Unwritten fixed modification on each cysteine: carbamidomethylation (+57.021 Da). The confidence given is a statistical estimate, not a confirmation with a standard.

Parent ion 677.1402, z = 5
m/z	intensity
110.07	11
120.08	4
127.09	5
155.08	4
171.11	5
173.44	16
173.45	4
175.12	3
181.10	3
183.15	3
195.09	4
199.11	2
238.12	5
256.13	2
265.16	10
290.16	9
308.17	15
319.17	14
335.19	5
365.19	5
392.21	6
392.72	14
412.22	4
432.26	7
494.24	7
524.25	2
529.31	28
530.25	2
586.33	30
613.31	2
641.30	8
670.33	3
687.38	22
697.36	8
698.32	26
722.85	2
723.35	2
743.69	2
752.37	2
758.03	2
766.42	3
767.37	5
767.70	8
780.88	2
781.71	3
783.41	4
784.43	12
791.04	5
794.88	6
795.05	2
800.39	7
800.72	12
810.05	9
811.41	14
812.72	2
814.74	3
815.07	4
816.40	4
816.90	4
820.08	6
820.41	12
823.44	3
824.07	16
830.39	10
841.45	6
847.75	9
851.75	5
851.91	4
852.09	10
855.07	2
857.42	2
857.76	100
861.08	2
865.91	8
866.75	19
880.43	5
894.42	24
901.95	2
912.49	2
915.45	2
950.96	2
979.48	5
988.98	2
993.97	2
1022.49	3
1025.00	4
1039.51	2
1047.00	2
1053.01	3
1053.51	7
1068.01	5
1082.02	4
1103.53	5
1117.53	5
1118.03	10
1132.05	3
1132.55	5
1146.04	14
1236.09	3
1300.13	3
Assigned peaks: [(175.12, "y1 +R"), (319.17, "y3 +GS"), (432.26, "y4 +I"), (529.31, "y5 +P"), (265.16, "y5++"), (586.33, "y6 +G"), (687.38, "y7 +T"), (784.43, "y8 +P"), (392.72, "y8++"), (841.45, "y9 +G"), (912.49, "y10 +A"), (820.08, "y27+++"), (857.76, "y28+++ +P(+15.99)"), (171.11, "b2 +GL"), (308.17, "b3 +H"), (365.19, "b4 +G"), (494.24, "b5 +E"), (641.30, "b6 +F"), (698.32, "b7 +G"), (811.41, "b8 +L"), (752.37, "b23+++"), (800.39, "b25+++ +SG"), (824.07, "b26+++ +A"), (847.75, "b27+++ +A"), (866.75, "b28+++ +G"), (335.19, "y7-H2O++"), (766.42, "y8-H2O"), (823.44, "y9-H2O"), (412.22, "y9-H2O++"), (290.16, "b3-H2O"), (613.31, "a6"), (670.33, "a7"), (783.41, "a8"), (127.09, "internal GP-CO"), (155.08, "internal GP"), (181.10, "internal PT-H2O"), (195.09, "internal HG"), (199.11, "internal PT"), (238.12, "internal GPT-H2O"), (256.13, "internal GPT"), (110.07, "imm. H"), (120.08, "imm. F"), (800.72, "b25+++ isotope"), (820.41, "y27+++ isotope")]
Peptide: GLHGEFGLP(+15.99)GPAGPRGERGPP(+15.99)GESGAAGPTGPIGSR
Match confidence: 55%
Precursor neutral mass: 3380.665 Da

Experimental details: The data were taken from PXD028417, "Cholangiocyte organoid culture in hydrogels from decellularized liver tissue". The material is from Homo sapiens. Recorded for this sample: run type: medium control; material: liver extracellular matrix hydrogel without cells; medium: human liver extracellular matrix hydrogel. Digest: trypsin. The measurements used Orbitrap Fusion as the mass spectrometer and HCD for fragmentation.